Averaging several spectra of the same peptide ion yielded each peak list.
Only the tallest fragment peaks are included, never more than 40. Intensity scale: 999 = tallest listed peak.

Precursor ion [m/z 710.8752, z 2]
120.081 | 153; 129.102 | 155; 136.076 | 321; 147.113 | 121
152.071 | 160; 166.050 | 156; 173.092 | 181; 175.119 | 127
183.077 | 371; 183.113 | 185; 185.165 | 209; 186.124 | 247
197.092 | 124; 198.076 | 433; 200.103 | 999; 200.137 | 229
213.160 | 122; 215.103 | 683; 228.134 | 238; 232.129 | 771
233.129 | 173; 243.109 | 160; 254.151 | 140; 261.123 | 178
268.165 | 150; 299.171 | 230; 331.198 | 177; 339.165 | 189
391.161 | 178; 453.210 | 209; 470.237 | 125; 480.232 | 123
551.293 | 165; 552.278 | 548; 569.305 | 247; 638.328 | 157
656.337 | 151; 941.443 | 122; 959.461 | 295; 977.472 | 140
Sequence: QVQNVSYGTIVNV (prob. 99%)
PTMs: none
Theoretical neutral mass: 1419.7358 Da
Share of listed intensity explained: 54%
Protein: Outer membrane lipoprotein SlyB (slyB, P0A905)
Residues: 36-48
Fragment annotation: y2 232.129, y2-NH3 215.103, b5-NH3 552.278, Y immonium 136.076, b9-H2O 959.461, b5 569.305, b2 228.134, a2 200.137, b4-NH3 453.210, internal-IV-CO 185.165, b3-NH3 339.165, y3 331.198, y2 iso1 233.129, b5-H2O 551.293, internal-QN 243.109, b6-H2O 638.328, b6 656.337, b9 977.472, b4 470.237, internal-IV 213.160

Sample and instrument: organism=Escherichia coli. Fragment ions were generated by HCD.